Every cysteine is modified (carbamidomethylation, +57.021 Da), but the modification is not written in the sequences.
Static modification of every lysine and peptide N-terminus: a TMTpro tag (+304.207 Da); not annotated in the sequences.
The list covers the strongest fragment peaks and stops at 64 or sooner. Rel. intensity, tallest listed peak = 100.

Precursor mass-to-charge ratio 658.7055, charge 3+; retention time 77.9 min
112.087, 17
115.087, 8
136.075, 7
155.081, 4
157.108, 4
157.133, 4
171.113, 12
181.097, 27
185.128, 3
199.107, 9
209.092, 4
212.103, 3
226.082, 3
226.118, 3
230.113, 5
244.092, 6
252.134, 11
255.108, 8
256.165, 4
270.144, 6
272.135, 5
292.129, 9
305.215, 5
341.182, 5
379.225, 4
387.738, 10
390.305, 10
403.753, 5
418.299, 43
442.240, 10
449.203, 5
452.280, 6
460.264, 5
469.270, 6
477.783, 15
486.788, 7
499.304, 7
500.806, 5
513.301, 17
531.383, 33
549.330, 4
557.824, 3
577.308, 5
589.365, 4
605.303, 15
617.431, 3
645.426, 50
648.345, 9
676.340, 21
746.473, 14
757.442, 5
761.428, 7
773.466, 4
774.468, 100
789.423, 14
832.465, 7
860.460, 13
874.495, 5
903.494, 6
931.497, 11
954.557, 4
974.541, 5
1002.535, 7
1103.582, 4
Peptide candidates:
- IINEPTAAAIAYGLD[Dehydrated]R 75%
Precursor neutral mass: 1973.095 Da
Peak identities: 112.087 immonium R-NH3, 136.075 immonium Y, 157.108 y1-H2O, 157.133 int AI-CO, 171.113 int GL, 181.097 int PT-H2O, 185.128 int AI, 199.107 int PT, 226.082 int NE-H2O, 244.092 int NE, 252.134 int PTA-H2O, 255.108 y2-NH3, 256.165 int AAI, 270.144 int PTA, 272.135 y2, 292.129 int AYG, 305.215 cleaved tag, 341.182 int PTAA, 390.305 a1, 418.299 b1, 442.240 y4, 531.383 b2, 605.303 y5, 617.431 a3, 645.426 b3, 676.340 y6, 746.473 a4, 757.442 b4-NH3, 774.468 b4, 789.423 y7, 860.460 y8, 931.497 y9, 954.557 b6-H2O, 1002.535 y10, 1103.582 y11

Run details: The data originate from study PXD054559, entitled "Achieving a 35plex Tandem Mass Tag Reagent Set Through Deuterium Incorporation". Taxonomy: Homo sapiens. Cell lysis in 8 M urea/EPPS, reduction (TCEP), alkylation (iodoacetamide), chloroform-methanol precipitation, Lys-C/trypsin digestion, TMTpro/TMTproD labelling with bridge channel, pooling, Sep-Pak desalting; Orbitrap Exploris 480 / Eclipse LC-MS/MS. Recorded for this sample: material: cells. Enzyme used for proteolysis: trypsin. Fragmented using HCD.